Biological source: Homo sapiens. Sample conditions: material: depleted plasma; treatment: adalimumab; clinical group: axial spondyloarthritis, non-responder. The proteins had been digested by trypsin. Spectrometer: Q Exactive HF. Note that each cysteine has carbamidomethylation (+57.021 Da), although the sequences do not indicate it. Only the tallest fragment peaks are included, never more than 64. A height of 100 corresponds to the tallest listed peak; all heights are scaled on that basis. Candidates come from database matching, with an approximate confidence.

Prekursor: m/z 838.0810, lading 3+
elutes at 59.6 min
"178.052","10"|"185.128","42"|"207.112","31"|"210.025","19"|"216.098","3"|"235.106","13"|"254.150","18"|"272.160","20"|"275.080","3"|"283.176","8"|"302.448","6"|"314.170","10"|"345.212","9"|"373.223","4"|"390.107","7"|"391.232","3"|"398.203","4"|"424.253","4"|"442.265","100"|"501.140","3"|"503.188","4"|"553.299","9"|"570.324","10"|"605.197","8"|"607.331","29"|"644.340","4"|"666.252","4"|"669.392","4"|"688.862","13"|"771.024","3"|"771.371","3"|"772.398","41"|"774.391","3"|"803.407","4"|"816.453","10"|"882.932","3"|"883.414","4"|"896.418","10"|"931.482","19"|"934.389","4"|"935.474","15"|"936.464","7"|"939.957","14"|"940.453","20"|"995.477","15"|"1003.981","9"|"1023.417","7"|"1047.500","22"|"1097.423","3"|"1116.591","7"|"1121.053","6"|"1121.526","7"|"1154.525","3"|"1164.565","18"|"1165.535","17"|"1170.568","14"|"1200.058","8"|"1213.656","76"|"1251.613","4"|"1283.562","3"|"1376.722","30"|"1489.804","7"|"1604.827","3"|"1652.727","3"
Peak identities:
345.212,y3+ +PTK
442.265,y4+ +P
570.324,y5+ +Q
669.392,y6+ +V
816.453,y7+ +F
931.482,y8+ +D
1213.656,y11+ +PGK
607.331,y11++
1376.722,y12+ +Y
688.862,y12++
1489.804,y13+ +I
1604.827,y14+ +D
882.932,y15++ +C
939.957,y16++ +N
1003.981,y17++ +Q
1047.500,y18++ +S
1200.058,y21++ +ASF
185.128,b2+ +IA
272.160,b3+ +S
1023.417,b9+
424.253,y4-H2O+
553.299,y5-NH3+
995.477,y17-NH3++
254.150,b3-H2O+
207.112,SF-CO internal
216.098,SQ internal
235.106,SF internal
275.080,NC internal
283.176,PGK internal
390.107,NCD internal
398.203,PGKD internal
503.188,NCDI internal
644.340,PGKDFV internal
940.453,y16++ iso1
Best candidate: IASFSQNCDIYPGKDFVQPPTK (very strong, 99%)
Modified residues: only the fixed ones
Theoretical neutral mass: 2511.2104 Da
Precursor error: +4.3 ppm
Intensity explained: 70%
Bonds covered: 17 of 21
From protein: Kininogen-1 (KNG1, P01042)
Protein positions: 241-262
Taxon: Homo sapiens